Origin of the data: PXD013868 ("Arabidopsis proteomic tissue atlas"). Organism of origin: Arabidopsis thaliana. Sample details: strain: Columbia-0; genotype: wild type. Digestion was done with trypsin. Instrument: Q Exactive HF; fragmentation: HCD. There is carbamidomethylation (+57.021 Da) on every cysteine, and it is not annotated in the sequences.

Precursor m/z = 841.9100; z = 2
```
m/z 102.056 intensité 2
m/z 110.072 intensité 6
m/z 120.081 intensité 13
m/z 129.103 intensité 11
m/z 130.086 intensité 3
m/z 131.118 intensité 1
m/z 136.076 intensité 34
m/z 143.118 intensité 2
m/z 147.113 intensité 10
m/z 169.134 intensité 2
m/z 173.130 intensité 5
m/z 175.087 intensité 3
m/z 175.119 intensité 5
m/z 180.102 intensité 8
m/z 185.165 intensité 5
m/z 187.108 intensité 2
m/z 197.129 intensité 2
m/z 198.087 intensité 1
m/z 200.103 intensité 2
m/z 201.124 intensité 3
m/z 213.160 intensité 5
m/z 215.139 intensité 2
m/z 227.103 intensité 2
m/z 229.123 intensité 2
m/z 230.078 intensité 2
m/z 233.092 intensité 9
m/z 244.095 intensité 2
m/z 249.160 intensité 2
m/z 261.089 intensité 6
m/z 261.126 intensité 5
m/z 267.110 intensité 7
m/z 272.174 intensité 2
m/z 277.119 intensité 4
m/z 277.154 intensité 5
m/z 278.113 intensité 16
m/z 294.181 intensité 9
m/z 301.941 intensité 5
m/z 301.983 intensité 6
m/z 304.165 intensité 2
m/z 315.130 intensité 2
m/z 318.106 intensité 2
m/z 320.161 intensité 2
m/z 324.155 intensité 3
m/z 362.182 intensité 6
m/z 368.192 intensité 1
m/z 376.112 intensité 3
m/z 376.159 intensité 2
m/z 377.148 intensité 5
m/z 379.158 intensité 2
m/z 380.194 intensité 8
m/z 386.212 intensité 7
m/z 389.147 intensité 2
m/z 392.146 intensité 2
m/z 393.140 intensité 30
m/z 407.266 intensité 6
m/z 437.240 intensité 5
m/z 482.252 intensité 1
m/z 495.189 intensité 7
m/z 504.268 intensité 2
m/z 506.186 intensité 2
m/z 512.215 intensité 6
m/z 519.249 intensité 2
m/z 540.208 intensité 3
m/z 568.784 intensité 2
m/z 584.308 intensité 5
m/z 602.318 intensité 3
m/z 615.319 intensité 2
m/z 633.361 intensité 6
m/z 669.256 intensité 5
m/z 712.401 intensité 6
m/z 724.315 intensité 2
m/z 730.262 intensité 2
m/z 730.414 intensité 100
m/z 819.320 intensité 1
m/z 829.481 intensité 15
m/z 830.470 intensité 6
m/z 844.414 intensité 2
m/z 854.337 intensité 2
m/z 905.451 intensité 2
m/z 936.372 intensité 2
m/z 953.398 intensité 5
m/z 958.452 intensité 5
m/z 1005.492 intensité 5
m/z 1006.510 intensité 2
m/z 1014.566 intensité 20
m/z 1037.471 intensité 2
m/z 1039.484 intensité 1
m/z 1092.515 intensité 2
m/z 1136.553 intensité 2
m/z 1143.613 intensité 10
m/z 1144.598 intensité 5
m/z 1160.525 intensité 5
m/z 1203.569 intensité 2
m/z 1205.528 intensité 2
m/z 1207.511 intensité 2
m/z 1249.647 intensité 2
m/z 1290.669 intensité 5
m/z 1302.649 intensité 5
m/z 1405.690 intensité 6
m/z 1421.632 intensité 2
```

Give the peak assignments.
mz,ion
147.113,y1
294.181,y2
407.266,y3
633.361,y5
730.414,y6
829.481,y7
1014.566,y9
1143.613,y10
1290.669,y11
1405.690,y12
278.113,b2
393.140,b3
540.208,b4
669.256,b5
854.337,b7
953.398,b8
129.103,y1-H2O
130.086,y1-NH3
277.154,y2-NH3
712.401,y6-H2O
261.089,b2-NH3
376.112,b3-NH3
936.372,b8-NH3
512.215,a4
169.134,internal-VP-CO
197.129,internal-VP
227.103,internal-PE
230.078,internal-ND
277.119,internal-FE
315.130,internal-EGQ
324.155,internal-PPE
377.148,internal-NDF
392.146,internal-DFE
437.240,internal-PPEL
506.186,internal-NDFE
584.308,internal-PPELF
102.056,immonium E
120.081,immonium F
136.076,immonium Y

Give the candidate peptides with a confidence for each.
YNDFEGQVPPELFK (prob. 0.99)

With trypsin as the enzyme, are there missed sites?
None.

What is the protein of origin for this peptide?
Pollen-specific leucine-rich repeat extensin-like protein 3 (PEX3, Q9XIL9), residues 189 to 202; number of other genes with the same peptide: 4.

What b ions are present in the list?
b2, b3, b4, b5, b7 and b8.